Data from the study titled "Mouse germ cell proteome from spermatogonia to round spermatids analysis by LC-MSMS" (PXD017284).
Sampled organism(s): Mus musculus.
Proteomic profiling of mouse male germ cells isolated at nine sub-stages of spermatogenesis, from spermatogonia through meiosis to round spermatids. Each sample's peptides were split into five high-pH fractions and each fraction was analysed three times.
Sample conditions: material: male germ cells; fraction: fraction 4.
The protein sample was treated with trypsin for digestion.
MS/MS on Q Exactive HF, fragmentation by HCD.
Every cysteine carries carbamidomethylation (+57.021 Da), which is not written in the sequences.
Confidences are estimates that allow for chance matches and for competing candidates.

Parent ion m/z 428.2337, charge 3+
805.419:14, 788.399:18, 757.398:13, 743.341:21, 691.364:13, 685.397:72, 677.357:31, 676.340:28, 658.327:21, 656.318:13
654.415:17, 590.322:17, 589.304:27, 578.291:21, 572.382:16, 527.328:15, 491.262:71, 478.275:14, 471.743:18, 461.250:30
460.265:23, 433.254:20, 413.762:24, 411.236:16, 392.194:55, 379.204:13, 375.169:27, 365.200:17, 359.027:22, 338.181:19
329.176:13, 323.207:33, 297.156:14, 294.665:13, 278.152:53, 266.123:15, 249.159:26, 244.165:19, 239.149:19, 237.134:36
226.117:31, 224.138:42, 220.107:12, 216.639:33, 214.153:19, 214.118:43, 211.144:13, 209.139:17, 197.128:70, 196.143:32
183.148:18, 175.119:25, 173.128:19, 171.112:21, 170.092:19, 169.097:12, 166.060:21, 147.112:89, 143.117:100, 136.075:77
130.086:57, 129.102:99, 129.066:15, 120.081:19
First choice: QLVHQSVVNMK, probability 0.99
Formula: C55H95N17O16S | Matched intensity: 42% | Protein: Cyclin-dependent kinase 12 (Cdk12, Q14AX6) | Protein's organism: Mus musculus
Marked peaks: 129.102 (y1-H2O), 130.086 (y1-NH3), 147.112 (y1), 214.153 (a2), 224.138 (b2-H2O), 278.152 (y2), 294.665 (b5-H2O++), 323.207 (b3-H2O), 338.181 (b6-H2O++), 375.169 (y3-NH3), 392.194 (y3), 460.265 (b4-H2O), 461.250 (b4-NH3), 471.743 (y8++), 478.275 (b4), 491.262 (y4), 589.304 (b5-NH3), 676.340 (b6-NH3), 677.357 (y6), 788.399 (y7-NH3), 805.419 (y7)